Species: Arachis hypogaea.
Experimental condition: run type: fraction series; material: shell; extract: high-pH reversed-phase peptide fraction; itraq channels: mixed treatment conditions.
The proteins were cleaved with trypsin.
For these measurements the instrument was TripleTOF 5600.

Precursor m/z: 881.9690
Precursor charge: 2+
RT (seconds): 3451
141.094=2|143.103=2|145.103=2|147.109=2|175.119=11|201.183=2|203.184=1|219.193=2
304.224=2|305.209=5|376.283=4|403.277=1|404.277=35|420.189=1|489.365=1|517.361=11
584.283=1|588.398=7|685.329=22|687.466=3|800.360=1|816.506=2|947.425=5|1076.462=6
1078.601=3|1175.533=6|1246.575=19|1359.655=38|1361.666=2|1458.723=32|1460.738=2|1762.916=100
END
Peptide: (itraq8)-VIAVEFDTFFDR, confident
Mods: an iTRAQ 8-plex tag on the N-terminus | Monoisotopic mass: 1761.9244 Da | Matched intensity: 83% | From protein: Legume lectin domain-containing protein (Ahy_A09g041451, A0A445BCT0) | Taxon: Arachis hypogaea | Measured neutral mass: 1761.923 Da
Fragment matches:
mz,ion
175.12,y1
376.28,a1
404.28,b1
420.19,y3-NH3
489.37,a2
517.36,b2
584.28,y4
588.40,b3
685.33,y5
687.47,b4
800.36,y6
816.51,b5
947.43,y7
1076.46,y8
1078.60,b7
1175.53,y9
1246.58,y10
1359.66,y11
1762.92,parent